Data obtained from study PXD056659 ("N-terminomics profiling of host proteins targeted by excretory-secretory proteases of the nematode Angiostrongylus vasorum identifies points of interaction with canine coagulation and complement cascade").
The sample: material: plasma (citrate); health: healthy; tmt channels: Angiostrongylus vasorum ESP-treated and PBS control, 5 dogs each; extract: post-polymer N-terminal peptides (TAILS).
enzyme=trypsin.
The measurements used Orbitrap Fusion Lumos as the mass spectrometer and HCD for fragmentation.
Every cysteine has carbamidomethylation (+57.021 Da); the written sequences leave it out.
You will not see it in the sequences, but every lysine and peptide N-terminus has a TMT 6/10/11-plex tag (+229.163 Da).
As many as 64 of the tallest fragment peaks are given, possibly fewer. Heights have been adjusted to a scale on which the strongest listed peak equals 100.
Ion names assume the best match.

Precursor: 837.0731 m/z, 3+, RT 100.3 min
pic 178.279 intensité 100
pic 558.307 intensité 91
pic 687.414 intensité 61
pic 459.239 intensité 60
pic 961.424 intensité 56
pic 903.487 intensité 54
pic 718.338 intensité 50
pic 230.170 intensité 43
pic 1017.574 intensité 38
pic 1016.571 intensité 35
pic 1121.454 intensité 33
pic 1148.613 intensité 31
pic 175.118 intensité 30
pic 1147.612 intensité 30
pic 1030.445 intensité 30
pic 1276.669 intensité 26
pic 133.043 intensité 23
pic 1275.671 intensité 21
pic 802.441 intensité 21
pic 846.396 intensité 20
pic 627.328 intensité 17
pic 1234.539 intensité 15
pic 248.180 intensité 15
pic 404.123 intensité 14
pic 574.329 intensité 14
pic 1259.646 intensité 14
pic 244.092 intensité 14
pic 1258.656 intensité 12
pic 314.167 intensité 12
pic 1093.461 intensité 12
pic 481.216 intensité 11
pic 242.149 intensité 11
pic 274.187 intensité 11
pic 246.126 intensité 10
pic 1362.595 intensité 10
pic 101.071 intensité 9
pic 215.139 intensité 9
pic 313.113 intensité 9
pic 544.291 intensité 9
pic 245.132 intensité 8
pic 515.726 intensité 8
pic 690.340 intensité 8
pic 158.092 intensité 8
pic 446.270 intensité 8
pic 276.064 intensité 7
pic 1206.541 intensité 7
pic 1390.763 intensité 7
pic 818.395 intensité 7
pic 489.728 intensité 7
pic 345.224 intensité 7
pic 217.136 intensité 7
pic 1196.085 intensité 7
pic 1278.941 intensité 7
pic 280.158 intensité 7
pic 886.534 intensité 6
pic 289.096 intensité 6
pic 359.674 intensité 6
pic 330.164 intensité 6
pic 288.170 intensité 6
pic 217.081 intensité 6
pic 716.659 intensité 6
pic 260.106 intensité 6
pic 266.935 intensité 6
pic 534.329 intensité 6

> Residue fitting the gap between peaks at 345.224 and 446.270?
The match is threonine (T): gap 101.046, residue mass 101.048.

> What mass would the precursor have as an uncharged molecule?
Neutral mass: 2508.197 Da; formula: (m/z − 1.00728) × 3.

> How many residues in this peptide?
20 amino acid residues.

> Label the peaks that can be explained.
- y1, 175.118
- y2, 274.187
- y3, 345.224
- y4, 446.270
- y5, 574.329
- y6, 687.414
- y7, 802.441
- y8, 903.487
- y9, 1016.571
- y10, 1147.612
- y11, 1275.671
- b3, 459.239
- b4, 558.307
- b5, 718.338
- b6, 846.396
- b7, 961.424
- b8, 1121.454
- b9, 1234.539
- b10, 1362.595
- y1-17, 158.092
- a5, 690.340
- a8, 1093.461
- a9, 1206.541
- int IT, 215.139
- int TD, 217.081
- int MI-28, 217.136
- int IQ, 242.149
- int QD, 244.092
- int MI, 245.132
- int VC, 260.106
- int DC, 276.064
- int CQ, 289.096
- int ITD, 330.164
- int CQD, 404.123
- immonium Q, 101.071
- immonium C(cam), 133.043
- whole tag, 230.170
- y9 isotope, 1017.574
- y10 isotope, 1148.613
- y11 isotope, 1276.669

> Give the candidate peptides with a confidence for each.
GGDVCQDCIQMITDIQTAVR
Estimated confidence: 99%